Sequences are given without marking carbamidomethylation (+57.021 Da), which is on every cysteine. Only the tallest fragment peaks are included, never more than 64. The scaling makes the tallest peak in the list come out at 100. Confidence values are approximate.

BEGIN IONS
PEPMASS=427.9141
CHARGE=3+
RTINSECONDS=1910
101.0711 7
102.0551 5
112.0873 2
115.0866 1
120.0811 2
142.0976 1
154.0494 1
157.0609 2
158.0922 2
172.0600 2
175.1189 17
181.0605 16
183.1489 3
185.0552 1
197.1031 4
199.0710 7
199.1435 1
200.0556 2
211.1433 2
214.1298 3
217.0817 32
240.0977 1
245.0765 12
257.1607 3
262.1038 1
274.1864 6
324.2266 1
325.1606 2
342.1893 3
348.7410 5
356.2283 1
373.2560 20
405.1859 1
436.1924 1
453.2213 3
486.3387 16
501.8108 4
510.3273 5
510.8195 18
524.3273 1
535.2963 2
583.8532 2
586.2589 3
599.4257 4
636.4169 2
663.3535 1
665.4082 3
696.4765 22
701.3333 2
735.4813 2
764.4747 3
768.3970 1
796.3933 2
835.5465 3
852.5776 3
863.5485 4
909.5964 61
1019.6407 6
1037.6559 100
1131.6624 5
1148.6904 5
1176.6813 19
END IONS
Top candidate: DEQGRPLIVVR
Probability correct: 99%
Modified residues: none
Chemical formula: C55H96N18O17
Precursor error: +0.3 ppm
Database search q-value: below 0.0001
From protein: T-complex protein 1 subunit epsilon (SMACR_06155, A0A8S8ZFU0)
Ions assigned: imm. Q (101.0711) | imm. E (102.0551) | imm. R-NH3 (112.0873) | y1-NH3 (158.0922) | y1 (175.1189) | PL-CO internal (183.1489) | VV internal (199.1435) | PL internal (211.1433) | GR internal (214.1298) | a2 (217.0817) | b2 (245.0765) | y2-NH3 (257.1607) | y2 (274.1864) | PLI internal (324.2266) | QGR internal (342.1893) | y6^2 (348.7410) | y3-NH3 (356.2283) | y3 (373.2560) | y4 (486.3387) | y9-NH3^2 (510.8195) | y10^2 (583.8532) | b5 (586.2589) | y5 (599.4257) | y6 (696.4765) | a7 (768.3970) | b7 (796.3933) | y7-NH3 (835.5465) | y7 (852.5776) | y8 (909.5964) | y9 (1037.6559) | y10-H2O (1148.6904)

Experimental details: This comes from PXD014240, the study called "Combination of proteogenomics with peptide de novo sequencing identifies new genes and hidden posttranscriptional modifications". Sample: Sordaria macrospora. Experimental condition: strain: R19027 (wild type); genotype: wild type; genome: PRJNA391581; material: mycelium; time: 7 days; medium: BMM liquid medium; method: trypsin digestion, pH 8. Digestion of the proteins employed trypsin.